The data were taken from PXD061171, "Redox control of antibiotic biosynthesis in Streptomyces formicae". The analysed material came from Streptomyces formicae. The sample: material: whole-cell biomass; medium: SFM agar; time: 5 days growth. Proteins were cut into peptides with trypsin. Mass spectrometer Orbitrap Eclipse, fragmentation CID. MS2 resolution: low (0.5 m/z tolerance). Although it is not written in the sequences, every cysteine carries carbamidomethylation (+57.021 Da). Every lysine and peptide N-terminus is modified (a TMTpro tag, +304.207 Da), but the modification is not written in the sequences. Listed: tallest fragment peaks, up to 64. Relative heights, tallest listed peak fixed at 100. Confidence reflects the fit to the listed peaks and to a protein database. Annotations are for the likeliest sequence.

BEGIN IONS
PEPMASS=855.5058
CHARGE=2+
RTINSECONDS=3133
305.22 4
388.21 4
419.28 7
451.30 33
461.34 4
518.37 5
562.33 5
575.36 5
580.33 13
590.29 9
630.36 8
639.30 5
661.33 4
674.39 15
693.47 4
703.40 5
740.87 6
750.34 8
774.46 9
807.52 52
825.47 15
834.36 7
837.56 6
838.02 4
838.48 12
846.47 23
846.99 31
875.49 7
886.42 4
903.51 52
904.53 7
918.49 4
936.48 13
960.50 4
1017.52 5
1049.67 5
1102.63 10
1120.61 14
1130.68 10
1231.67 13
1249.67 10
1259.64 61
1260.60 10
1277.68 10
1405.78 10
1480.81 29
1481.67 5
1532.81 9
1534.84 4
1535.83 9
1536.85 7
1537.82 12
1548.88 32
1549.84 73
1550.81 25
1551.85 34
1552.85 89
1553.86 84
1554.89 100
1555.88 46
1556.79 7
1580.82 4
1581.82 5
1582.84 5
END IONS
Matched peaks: 451.30 (y_1), 580.33 (y_2), 693.47 (y_3), 750.34 (y_4), 807.52 (y_5), 936.48 (y_6), 1049.67 (y_7), 1120.61 (y_8), 1249.67 (y_9), 461.34 (b_1), 590.29 (b_2), 661.33 (b_3), 774.46 (b_4), 903.51 (b_5), 960.50 (b_6), 1017.52 (b_7), 1130.68 (b_8), 1259.64 (b_9), 630.36 (b_9++), 918.49 (y_6-H2O), 886.42 (b_5-NH3), 875.49 (a_5), 1102.63 (y_8-H2O or a_8), 1231.67 (y_9-H2O or a_9), 846.47 (prec-H2O++), 904.53 (b_5 isotope), 1260.60 (b_9 isotope)
Proposed sequence: REAIEGGIEK
Conf.: 99%
Modifications: only the fixed ones
Chemical formula: C62[13C]14H130N16[15N]4O23
Backbone bonds with an ion: 9 of 9
From protein: ATP synthase subunit b (atpF, A0A291QGD3)
Precursor neutral mass: 1708.997 Da